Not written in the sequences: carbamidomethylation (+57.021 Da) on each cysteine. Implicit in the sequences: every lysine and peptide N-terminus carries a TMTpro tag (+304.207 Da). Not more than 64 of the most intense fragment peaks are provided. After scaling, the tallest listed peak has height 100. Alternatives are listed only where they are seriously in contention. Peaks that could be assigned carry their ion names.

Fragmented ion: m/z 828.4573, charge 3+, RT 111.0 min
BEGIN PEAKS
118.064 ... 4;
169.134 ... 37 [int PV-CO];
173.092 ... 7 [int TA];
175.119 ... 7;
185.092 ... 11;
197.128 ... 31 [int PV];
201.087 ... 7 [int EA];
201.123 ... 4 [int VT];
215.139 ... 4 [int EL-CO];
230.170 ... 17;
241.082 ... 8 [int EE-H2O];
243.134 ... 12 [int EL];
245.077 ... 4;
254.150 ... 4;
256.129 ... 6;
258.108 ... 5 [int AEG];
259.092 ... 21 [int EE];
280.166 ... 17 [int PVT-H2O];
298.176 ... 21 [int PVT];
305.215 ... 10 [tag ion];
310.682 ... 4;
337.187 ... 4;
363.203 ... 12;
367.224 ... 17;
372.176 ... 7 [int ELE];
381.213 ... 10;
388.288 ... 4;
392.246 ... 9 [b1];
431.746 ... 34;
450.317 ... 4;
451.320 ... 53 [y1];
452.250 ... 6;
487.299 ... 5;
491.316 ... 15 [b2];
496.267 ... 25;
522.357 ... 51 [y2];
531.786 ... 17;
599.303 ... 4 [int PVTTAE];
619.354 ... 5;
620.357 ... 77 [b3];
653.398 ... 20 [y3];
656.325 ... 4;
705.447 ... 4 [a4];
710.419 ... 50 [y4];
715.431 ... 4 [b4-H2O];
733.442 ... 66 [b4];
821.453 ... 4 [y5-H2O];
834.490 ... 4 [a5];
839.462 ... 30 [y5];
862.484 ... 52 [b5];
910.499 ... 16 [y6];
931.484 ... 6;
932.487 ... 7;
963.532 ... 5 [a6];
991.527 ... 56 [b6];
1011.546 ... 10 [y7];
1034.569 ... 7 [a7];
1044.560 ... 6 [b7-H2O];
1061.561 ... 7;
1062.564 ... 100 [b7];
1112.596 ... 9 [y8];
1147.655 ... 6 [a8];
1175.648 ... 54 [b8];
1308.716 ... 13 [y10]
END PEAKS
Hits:
#1 SVELEEALPVTTAEGMAK 0.99
Elemental formula: C96[13C]14H185N21[15N]4O36S
Calculated monoisotopic mass: 2482.3486 Da
Intensity explained: 80%
Cleavages seen: 16 of 17
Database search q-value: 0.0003
Protein match: Histone H1.10 (H1-10, Q92522)
Position in protein: 2-19
Organism: Homo sapiens
Neutral mass: 2482.350 Da
Residues whose order the peaks leave open: P9-V10

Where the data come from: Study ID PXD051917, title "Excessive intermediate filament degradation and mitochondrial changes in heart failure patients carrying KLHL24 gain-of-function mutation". organism=Homo sapiens. enzyme=trypsin. Acquisition: HCD on Orbitrap Exploris 480.